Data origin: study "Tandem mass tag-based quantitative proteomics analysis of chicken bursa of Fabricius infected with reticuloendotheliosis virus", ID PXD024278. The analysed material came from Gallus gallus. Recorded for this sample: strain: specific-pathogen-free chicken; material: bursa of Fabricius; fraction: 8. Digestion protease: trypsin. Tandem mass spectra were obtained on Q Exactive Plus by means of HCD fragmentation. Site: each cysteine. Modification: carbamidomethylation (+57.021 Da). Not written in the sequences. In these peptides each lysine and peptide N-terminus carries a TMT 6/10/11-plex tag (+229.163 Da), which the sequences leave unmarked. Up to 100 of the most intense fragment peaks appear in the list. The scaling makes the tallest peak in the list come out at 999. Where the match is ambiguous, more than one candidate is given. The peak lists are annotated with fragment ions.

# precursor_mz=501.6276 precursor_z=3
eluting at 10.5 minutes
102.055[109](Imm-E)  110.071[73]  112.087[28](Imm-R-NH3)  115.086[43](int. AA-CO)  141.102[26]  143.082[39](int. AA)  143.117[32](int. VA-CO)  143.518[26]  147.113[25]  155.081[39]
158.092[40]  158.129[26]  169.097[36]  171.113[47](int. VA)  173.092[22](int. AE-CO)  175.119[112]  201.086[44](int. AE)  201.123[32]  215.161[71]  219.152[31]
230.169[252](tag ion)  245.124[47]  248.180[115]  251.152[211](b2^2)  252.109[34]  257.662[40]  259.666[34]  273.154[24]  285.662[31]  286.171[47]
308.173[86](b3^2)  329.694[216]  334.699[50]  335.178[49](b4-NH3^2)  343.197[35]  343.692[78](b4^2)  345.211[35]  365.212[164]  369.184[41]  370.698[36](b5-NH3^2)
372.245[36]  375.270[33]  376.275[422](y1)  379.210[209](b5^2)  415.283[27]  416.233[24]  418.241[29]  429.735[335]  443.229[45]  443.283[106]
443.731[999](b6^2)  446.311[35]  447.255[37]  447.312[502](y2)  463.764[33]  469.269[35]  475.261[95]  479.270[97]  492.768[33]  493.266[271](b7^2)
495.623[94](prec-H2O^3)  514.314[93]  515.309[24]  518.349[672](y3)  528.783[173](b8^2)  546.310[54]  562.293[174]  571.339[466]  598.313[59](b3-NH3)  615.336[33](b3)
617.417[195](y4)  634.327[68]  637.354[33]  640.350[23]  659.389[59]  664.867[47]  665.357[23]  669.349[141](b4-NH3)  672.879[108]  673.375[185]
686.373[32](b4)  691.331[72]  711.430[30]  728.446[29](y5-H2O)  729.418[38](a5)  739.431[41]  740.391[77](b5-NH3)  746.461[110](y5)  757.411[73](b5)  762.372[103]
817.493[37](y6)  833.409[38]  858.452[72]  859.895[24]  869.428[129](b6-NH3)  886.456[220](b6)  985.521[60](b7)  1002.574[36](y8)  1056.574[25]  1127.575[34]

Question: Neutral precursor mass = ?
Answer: 1501.861 Da = 3 × (m/z − 1.00728).

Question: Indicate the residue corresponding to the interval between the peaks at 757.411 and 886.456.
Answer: The gap equals 129.045 and corresponds to glutamate (E), which has a residue mass of 129.043.

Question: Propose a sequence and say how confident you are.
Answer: RDNAAEVAAK (confidence 99%)
Looks chimeric with: AAAAGPAAESGGVSR (3+), giving y1 175.119, b2 372.245, y4 418.241, b3 443.283, y5 475.261, b4 514.314, y6 562.293, b5 571.339, y7 691.331, b7 739.431, y8 762.372, y9 833.409